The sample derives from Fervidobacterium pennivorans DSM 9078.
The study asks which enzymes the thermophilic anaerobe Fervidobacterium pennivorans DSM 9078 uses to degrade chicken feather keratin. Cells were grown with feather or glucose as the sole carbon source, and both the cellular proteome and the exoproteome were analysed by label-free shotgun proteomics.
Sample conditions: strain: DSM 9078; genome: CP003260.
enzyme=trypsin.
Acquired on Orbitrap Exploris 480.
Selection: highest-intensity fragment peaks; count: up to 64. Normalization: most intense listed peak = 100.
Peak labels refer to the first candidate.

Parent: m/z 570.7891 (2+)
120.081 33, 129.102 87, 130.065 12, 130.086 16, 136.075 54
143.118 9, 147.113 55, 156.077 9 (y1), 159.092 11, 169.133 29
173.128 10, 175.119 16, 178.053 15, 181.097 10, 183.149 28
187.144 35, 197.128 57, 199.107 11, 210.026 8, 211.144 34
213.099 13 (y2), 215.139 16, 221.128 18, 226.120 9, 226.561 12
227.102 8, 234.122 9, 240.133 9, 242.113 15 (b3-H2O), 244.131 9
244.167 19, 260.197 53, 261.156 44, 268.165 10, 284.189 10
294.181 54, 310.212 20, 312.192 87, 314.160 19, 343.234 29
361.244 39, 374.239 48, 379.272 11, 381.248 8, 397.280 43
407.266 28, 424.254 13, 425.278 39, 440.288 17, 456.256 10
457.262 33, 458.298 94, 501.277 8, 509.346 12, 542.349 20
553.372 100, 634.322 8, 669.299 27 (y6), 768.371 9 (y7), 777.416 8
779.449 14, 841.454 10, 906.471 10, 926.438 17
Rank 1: ASTIVPEMVGH
Est. probability: 0.60
Alternative assignments: none of these (0.40)